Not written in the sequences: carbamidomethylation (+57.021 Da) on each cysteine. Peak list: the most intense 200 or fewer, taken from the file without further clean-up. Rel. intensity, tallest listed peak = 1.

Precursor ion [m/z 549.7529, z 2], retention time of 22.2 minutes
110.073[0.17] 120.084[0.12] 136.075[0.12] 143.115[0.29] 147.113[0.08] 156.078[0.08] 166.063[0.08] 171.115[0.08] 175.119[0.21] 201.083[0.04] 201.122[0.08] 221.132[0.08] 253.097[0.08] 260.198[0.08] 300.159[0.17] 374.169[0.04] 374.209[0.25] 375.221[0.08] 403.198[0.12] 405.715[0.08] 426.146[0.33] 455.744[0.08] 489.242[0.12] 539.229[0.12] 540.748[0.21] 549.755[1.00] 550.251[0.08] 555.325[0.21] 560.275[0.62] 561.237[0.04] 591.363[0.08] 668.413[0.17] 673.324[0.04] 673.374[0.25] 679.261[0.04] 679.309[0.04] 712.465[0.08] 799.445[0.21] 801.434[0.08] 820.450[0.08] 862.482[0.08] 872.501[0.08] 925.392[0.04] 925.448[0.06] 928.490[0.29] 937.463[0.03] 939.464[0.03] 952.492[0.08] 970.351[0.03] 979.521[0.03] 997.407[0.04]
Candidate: [+42.0106]-MDHIADAQR
Chance of being right: 99%
Chemical formula: C44H71N15O16S
Monoisotopic mass: 1097.4924 Da
Precursor mass error: -1.0 ppm
Backbone bonds with an ion: 7 of 8
Measured neutral mass: 1097.491 Da
Order not fixed by the main ion series: A7-Q8
Fragment assignments: 110.073 imm H | 175.119 y1+ | 374.209 y3+ | 405.715 y7++ | 426.146 b3+ | 489.242 y4+ | 539.229 b4+ | 540.748 precursor-H2O++ | 549.755 precursor++ | 560.275 y5+ | 925.448 y8+

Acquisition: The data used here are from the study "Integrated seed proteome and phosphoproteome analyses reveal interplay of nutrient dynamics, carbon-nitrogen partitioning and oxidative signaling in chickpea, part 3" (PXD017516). Sample: Cicer arietinum. Phosphoproteome study of chickpea seeds across three sequential developmental phases (nutrient synthesis, accumulation and utilization), spanning the photoheterotrophic developing seed to mature and germinating seeds. TiO2-enriched phosphopeptides from each phase were analysed in triplicate. The peptides result from digestion with trypsin. The data come from TripleTOF 6600.